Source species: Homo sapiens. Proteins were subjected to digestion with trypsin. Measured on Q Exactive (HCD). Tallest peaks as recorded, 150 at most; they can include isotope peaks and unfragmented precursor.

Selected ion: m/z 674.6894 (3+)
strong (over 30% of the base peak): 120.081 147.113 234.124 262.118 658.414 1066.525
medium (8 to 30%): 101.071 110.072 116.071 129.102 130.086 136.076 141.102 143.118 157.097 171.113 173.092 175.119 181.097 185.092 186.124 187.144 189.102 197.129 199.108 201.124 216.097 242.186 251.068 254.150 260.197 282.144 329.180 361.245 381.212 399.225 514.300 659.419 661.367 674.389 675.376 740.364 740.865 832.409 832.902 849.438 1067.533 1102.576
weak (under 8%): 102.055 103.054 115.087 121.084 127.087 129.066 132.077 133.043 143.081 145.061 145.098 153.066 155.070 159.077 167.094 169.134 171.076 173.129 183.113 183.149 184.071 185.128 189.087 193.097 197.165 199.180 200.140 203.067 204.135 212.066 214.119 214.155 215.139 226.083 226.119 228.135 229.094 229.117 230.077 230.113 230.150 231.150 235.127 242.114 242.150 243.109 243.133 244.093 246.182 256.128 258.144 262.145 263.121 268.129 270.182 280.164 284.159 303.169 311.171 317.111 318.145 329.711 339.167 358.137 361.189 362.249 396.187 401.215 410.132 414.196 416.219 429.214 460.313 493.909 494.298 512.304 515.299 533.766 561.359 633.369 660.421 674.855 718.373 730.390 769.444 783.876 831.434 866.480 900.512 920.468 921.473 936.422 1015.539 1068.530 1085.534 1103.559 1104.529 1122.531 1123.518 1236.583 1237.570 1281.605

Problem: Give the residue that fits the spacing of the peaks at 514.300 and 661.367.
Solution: They sit 147.067 apart, and that matches phenylalanine (F) (residue mass 147.068).

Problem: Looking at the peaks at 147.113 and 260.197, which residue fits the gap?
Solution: The residue matching the gap of 113.084 is leucine or isoleucine (L/I), residue mass 113.084.

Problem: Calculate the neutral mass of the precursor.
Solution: Neutral mass = 3 × (m/z − 1.00728) = 2021.046 Da.

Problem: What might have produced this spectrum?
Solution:
  (+57.02)-KSQIFSTASDNQPTVTIK: 0.85

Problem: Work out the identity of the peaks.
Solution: 147.113 -> y1, 260.197 -> y2, 361.245 -> y3, 460.313 -> y4, 561.359 -> y5, 658.414 -> y6, 329.711 -> y6^2+, 900.512 -> y8, 1015.539 -> y9, 1102.576 -> y10, 186.124 -> b1, 401.215 -> b3, 514.300 -> b4, 661.367 -> b5, 849.438 -> b7, 1122.531 -> b10, 1236.583 -> b11, 129.102 -> y1-H2O, 130.086 -> y1-NH3, 242.186 -> y2-H2O, 769.444 -> y7-NH3, 1085.534 -> y10-NH3, 256.128 -> b2-NH3, 730.390 -> b6-H2O, 831.434 -> b7-H2O, 832.409 -> b7-NH3, 416.219 -> b7-H2O^2+, 1104.529 -> b10-H2O, 633.369 -> a5, 311.171 -> internal SQI-H2O, 317.111 -> internal SDN, 329.180 -> internal SQI, 358.137 -> internal DNQ, 399.225 -> internal PTVT, 512.304 -> internal PTVTI, 101.071 -> Imm-Q, 120.081 -> Imm-F, 121.084 -> Imm-F M+1, 362.249 -> y3 M+1, 515.299 -> b4 M+1, 659.419 -> y6 M+1, 660.421 -> y6 M+2

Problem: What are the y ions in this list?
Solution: y1, y2, y3, y4, y5, y6, y8, y9 and y10.

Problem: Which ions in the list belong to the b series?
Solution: b1, b3, b4, b5, b7, b10 and b11.